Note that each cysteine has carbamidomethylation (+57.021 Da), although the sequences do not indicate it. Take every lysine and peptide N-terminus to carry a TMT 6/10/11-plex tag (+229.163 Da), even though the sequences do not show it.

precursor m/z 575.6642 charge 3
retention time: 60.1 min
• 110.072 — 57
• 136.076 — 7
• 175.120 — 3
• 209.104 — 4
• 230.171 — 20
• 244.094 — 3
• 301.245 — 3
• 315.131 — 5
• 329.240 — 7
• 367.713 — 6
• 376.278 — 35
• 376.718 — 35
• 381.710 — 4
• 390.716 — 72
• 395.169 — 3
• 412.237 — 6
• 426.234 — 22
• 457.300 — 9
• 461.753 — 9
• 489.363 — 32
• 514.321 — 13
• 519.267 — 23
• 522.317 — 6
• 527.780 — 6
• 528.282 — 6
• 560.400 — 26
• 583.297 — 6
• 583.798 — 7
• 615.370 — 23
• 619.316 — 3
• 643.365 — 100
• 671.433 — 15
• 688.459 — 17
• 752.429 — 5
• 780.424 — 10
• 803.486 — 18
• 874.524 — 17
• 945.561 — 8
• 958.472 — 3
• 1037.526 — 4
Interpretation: VQGEHAADQALK
Estimated confidence: firm, 99%
Mods: only the fixed ones
Molecular formula: C69[13C]8H127N19[15N]2O23
Error: +4.9 ppm
Protein's organism: Desulfitobacterium hafniense
Order not fixed by the main ion series: none
Explained peaks: {"110.072": "imm. H", "209.104": "int. HA", "230.171": "intact tag", "244.094": "int. DQ", "301.245": "a(1)", "315.131": "int. QGE", "329.240": "b(1)", "376.278": "y(1)", "381.710": "b(5)-H2O^2", "390.716": "b(5)^2", "395.169": "int. GEHA", "426.234": "b(6)^2", "457.300": "b(2)", "461.753": "b(7)^2", "489.363": "y(2)", "514.321": "b(3)", "519.267": "b(8)^2", "560.400": "y(3)", "583.297": "b(9)^2", "583.798": "b(9)^2 isotope", "615.370": "a(4)", "643.365": "b(4)", "671.433": "y(4)-NH3", "688.459": "y(4)", "752.429": "a(5)", "780.424": "b(5)", "803.486": "y(5)", "874.524": "y(6)", "945.561": "y(7)", "1037.526": "b(8)"}

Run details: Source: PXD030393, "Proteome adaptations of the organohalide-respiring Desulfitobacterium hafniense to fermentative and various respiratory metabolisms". Organism(s): Desulfitobacterium hafniense DCB-2. Sample conditions: strain: DCB-2; material: cells; extract: OFF-Gel peptide fraction; fraction: 05. Digest: trypsin. Data were collected with HCD fragmentation on Orbitrap Fusion Lumos.